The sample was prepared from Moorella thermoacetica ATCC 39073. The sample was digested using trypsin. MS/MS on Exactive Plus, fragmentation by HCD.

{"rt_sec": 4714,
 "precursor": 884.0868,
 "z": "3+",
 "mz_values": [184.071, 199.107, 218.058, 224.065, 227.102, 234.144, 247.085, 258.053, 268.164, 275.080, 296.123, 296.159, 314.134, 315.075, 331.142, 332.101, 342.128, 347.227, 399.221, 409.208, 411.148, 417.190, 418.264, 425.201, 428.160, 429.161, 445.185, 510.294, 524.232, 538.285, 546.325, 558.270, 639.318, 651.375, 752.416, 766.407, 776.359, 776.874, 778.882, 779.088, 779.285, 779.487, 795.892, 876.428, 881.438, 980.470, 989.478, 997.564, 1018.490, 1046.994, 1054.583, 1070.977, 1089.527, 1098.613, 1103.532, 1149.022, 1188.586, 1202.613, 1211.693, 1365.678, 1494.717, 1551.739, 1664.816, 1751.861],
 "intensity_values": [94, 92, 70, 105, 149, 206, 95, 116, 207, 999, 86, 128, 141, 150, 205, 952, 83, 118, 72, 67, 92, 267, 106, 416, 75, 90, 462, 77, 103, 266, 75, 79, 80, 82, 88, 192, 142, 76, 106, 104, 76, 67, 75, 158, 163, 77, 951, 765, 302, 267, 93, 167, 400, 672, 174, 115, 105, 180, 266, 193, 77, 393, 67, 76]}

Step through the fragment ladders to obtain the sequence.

With a charge of 3+, the precursor at m/z 884.0868 amounts to 2649.239 Da as a neutral molecule.

y-ion ladder, read starting at the C-terminus, from H2O plus a proton (19.018):
y2 234.144: +215.126 = perhaps K + S (order unknown)
y3 347.227: +113.083 = L/I
y4 418.264: +71.037 = A
y5 546.325: +128.061 = Q
y7 766.407: +220.082 = perhaps G + Y (order unknown)
y8 881.438: +115.031 = D
y9 1018.490: +137.052 = H
y10 1089.527: +71.037 = A
y11 1202.613: +113.086 = L/I
y12 1365.678: +163.065 = Y
y13 1494.717: +129.039 = E
y14 1551.739: +57.022 = G
y15 1664.816: +113.077 = L/I
y16 1751.861: +87.045 = S
Delta mass, final y ion to intact peptide (MH+): 898.38 = an unassigned stretch

Reading from the N-terminal end, the b series starts at a proton (1.007):
b2 275.080: +274.073 = perhaps C(+57.02) + N (order unknown)
b3 332.101: +57.021 = G
b4 445.185: +113.084 = L/I
b5 558.270: +113.085 = L/I

Given the precursor mass, the b ion at 558.270 and the y ion at 1751.861 break bonds that are 341.12 apart: an unassigned stretch

Putting the steps together: <274.073>GLL<341.12>SLGEYLAHD<220.082>QAL<215.126>. This is not a full sequence. Each L may be isoleucine.

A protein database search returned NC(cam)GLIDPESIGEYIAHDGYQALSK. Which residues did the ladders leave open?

NC(cam) weighs 274.074, for the gap of 274.073.
DPE weighs 341.122, for the gap of 341.12.
GY weighs 220.085, for the gap of 220.082.
SK weighs 215.127, for the gap of 215.126.
Calculated mass 2649.238 Da; observed 2649.239 Da.

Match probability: 0.99
Identified fragments: 199.11: internal PE-CO, 218.06: internal C(cam)G, 227.10: internal PE, 234.14: y2, 247.09: a2, 258.05: b2-NH3, 275.08: b2, 296.12: internal PES-H2O, 314.13: internal PES, 315.08: b3-NH3, 331.14: internal C(cam)GL, 332.10: b3, 342.13: internal DPE, 347.23: y3, 399.22: internal GLID, 417.19: a4, 418.26: y4, 428.16: b4-NH3, 429.16: internal DPES, 445.19: b4, 546.33: y5, 558.27: b5, 766.41: y7, 876.43: y16²⁺, 881.44: y8, 980.47: y18-H2O²⁺, 989.48: y18²⁺, 1018.49: y9, 1046.99: y19²⁺, 1089.53: y10, 1103.53: y20²⁺, 1188.59: y22²⁺, 1202.61: y11, 1365.68: y12, 1494.72: y13, 1551.74: y14, 1664.82: y15, 1751.86: y16